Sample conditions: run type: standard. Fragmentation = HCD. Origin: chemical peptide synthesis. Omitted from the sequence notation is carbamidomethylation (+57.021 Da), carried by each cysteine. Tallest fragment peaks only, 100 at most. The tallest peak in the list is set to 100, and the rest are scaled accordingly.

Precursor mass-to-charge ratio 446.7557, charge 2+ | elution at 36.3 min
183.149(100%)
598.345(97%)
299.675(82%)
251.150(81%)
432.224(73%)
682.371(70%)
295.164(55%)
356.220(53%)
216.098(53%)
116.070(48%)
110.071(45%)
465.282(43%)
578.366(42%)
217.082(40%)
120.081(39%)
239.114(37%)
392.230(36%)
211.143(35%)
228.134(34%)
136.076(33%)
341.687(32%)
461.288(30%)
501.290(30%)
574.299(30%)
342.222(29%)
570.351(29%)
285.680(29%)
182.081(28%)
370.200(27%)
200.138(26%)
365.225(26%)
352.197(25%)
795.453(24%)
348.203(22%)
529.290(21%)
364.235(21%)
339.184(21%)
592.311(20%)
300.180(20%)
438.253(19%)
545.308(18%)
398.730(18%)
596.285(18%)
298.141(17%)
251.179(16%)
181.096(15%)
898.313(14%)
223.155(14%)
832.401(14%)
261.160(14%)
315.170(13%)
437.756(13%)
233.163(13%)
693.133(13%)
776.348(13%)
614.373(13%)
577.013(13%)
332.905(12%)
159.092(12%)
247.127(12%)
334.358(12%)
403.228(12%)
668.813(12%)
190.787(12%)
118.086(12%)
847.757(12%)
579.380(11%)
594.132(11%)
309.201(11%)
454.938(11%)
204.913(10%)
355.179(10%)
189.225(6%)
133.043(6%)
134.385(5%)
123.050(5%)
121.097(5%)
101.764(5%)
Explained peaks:
mz,ion
110.071,H immonium
136.076,Y immonium
182.081,y1
183.149,a2
211.143,b2
295.164,y2
299.675,b5(2+)
341.687,y5(2+)
348.203,b3
356.220,b6(2+)
364.235,internal LHI
432.224,y3
437.756,parent-H2O(2+)
461.288,b4
501.290,internal LHIH
545.308,y4
570.351,a5
598.345,b5
682.371,y5
795.453,y6
Hits: {"PLHIHLY": "confident"}
PTMs: none; Chemical formula: C44H65N11O9; Calculated mass: 891.4967 Da; Mass error: +0.2 ppm; Backbone bonds with an ion: 6 of 6